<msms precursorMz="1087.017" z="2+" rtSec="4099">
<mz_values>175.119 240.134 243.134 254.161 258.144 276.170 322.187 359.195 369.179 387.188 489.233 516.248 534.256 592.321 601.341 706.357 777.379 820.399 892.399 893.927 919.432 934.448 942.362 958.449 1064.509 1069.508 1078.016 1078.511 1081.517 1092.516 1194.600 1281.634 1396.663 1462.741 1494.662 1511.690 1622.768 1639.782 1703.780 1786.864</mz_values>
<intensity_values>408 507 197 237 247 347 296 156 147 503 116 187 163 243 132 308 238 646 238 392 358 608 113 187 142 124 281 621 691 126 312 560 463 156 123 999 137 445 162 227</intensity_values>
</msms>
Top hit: GSIEFKDDSLFNNNGNVFR [99%]
Molecular formula: C95H141N27O32; Monoisotopic mass: 2172.0236 Da; Backbone bonds with an ion: 14 of 18; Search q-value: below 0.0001; Precursor neutral mass: 2172.019 Da; Residues whose order the peaks leave open: G1-I3, G15-V17
Fragment matches: 175.12 is y1 | 322.19 is y2 | 592.32 is y5 | 706.36 is y6 | 820.40 is y7 | 934.45 is y8 | 1081.52 is y9 | 1194.60 is y10 | 1281.63 is y11 | 1396.66 is y12 | 1511.69 is y13 | 1639.78 is y14 | 1786.86 is y15 | 893.93 is y15 2+ | 958.45 is y16 2+ | 258.14 is b3 | 387.19 is b4 | 534.26 is b5 | 777.38 is b7 | 892.40 is b8 | 1092.52 is b10 | 1494.66 is y13-NH3 | 1622.77 is y14-NH3 | 240.13 is b3-H2O | 369.18 is b4-H2O | 516.25 is b5-H2O | 359.20 is a4 | 1078.02 is prec-H2O 2+ | 1078.51 is prec-NH3 2+ | 243.13 is int. IE | 276.17 is int. FK

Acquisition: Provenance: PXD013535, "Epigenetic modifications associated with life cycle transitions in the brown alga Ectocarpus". Source species: Ectocarpus siliculosus. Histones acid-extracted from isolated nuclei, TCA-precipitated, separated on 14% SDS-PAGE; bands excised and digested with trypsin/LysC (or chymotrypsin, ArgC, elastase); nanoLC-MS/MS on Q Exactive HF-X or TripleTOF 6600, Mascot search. Sample details: strain: Ec32; material: histones from isolated nuclei; extract: acid-extracted histones, SDS-PAGE gel band, protease digest. Proteolysis was carried out with trypsin. MS/MS on Q Exactive HF-X, fragmentation by HCD.